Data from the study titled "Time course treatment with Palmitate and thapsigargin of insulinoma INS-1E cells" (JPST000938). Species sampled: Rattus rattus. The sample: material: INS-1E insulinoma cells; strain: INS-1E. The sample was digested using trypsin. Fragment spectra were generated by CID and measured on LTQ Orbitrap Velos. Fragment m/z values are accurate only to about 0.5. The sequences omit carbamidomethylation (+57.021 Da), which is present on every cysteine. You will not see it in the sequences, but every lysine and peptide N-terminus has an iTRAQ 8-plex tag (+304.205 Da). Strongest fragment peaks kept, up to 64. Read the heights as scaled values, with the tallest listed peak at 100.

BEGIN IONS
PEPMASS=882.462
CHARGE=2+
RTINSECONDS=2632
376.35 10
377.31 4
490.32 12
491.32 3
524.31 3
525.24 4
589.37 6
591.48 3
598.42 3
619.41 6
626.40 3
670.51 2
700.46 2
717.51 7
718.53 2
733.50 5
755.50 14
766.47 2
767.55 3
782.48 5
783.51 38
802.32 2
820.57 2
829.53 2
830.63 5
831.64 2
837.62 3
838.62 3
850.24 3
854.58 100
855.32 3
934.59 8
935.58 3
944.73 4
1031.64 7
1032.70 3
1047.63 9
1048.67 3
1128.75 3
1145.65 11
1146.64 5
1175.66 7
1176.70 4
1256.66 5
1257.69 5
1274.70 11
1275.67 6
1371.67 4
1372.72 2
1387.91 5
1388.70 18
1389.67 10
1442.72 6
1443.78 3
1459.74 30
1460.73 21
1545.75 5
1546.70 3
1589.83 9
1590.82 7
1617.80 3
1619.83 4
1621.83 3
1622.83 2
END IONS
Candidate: ANENSNIQVLSDR
Confidence: very high, 99%
Monoisotopic mass: 1762.9116 Da
Explained intensity: 39%
Bond coverage: 9 of 12
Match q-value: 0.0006
Protein match: Pre-mRNA 3'-end-processing factor FIP1 (Fip1l1, Q5U317)
Neutral mass: 1762.909 Da
Assignments: 376.35 = b(1), 490.32 = y(4) or b(2), 589.37 = y(5), 591.48 = a(3), 619.41 = b(3), 700.46 = y(6)-17, 717.51 = y(6), 718.53 = y(6) iso1, 733.50 = b(4), 820.57 = b(5), 830.63 = y(7), 831.64 = y(7) iso1, 934.59 = b(6), 935.58 = b(6) iso1, 1031.64 = y(9), 1032.70 = y(9) iso1, 1047.63 = b(7), 1048.67 = b(7) iso1, 1145.65 = y(10), 1146.64 = y(10) iso1, 1175.66 = b(8), 1176.70 = b(8) iso1, 1274.70 = y(11) or b(9), 1371.67 = y(12)-17, 1372.72 = y(12)-17 iso1, 1387.91 = b(10), 1388.70 = y(12), 1389.67 = y(12) iso1, 1589.83 = b(12), 1590.82 = b(12) iso1